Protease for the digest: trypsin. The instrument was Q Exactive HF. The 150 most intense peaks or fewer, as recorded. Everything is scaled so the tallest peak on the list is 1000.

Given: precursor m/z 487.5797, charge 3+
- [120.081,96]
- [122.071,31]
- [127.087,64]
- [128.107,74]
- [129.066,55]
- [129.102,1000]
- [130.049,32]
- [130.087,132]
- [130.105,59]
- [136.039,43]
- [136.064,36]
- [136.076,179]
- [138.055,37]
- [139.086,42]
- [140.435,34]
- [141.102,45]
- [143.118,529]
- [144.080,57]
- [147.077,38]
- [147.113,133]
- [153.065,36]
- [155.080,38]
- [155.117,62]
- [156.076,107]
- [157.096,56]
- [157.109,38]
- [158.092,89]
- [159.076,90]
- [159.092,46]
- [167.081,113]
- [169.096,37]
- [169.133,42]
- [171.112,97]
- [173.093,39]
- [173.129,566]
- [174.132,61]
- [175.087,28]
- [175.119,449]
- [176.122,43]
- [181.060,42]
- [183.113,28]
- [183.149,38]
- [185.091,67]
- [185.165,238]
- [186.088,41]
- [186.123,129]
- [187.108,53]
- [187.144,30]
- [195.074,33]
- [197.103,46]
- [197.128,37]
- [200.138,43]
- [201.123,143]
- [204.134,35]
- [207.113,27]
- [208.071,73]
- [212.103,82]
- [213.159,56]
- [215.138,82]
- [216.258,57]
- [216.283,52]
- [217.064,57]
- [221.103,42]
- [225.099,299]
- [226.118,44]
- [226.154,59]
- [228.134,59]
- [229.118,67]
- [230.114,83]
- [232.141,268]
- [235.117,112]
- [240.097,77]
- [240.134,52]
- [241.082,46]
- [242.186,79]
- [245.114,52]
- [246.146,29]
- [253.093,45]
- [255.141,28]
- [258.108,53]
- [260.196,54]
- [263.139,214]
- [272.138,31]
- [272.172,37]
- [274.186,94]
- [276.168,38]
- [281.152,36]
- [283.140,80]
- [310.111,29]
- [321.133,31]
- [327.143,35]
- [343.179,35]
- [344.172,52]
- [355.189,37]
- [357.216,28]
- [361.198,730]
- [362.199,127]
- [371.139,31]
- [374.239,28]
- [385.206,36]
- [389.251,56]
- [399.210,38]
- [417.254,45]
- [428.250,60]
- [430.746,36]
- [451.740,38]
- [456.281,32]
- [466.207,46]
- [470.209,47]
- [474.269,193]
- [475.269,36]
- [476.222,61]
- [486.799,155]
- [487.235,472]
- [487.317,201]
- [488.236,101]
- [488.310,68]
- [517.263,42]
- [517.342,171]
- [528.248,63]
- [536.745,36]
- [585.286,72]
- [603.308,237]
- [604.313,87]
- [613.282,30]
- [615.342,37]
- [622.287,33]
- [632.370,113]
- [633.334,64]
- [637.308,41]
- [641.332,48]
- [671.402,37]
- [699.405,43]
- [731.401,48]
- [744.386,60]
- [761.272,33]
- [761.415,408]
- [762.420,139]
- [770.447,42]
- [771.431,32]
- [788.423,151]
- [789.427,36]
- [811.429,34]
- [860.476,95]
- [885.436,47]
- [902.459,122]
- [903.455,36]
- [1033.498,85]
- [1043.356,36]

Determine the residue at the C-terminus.
R, arginine.

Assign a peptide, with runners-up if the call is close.
AVQEMNGKEIEGR 90%

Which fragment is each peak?
a2: 143.118
y1-H2O: 157.109
y1-NH3: 158.092
b2: 171.112
y1: 175.119
y1 M+1: 176.122
y2: 232.141
int(GKEI): 428.250
y8++: 451.740
y4: 474.269
y4 M+1: 475.269
y9++: 517.263
y5: 603.308
y5 M+1: 604.313
y11-NH3++: 637.308
y6: 731.401
y7: 788.423
y7 M+1: 789.427
y8-NH3: 885.436
y8: 902.459
y8 M+1: 903.455
y9: 1033.498

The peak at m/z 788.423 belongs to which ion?
The signal at m/z 788.423 corresponds to y7, namely the last 7 residues (GKEIEGR), charge 1+.

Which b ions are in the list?
b2.

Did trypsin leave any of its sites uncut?
The chain stayed uncut after K8, which makes 1.